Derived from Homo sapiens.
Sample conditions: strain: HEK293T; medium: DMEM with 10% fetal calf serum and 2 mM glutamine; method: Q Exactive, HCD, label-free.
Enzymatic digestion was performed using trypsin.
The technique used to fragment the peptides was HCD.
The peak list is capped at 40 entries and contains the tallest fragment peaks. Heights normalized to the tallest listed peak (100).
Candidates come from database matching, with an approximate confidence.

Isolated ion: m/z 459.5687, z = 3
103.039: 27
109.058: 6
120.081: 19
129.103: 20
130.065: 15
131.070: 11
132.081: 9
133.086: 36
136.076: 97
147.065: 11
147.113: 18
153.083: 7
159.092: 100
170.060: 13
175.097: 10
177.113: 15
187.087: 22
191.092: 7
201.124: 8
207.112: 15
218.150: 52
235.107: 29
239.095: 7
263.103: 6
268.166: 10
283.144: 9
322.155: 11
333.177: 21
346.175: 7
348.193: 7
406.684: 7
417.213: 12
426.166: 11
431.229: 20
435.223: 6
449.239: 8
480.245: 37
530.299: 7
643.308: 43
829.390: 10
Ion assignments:
147.113: y1
218.150: y2
333.177: y3
480.245: y4
643.308: y5
322.155: y5²⁺
829.390: y6
235.107: b2
348.193: b3
449.239: b4
129.103: y1-H2O
201.124: y2-NH3
406.684: y6-NH3²⁺
431.229: b4-H2O
530.299: b5-H2O
207.112: a2
263.103: internal FD
426.166: internal YFD
120.081: Imm-F
136.076: Imm-Y
159.092: Imm-W
Assignment: YAITVWYFDAK 0.99
Mods: none | Elemental formula: C69H93N13O17 | Mass error: +2.2 ppm | Matched intensity: 69% | Backbone bonds with an ion: 9 of 10 | From protein: Prolyl hydroxylase EGLN2 (EGLN2, Q96KS0) | Stretches of unproven order: Y1-A2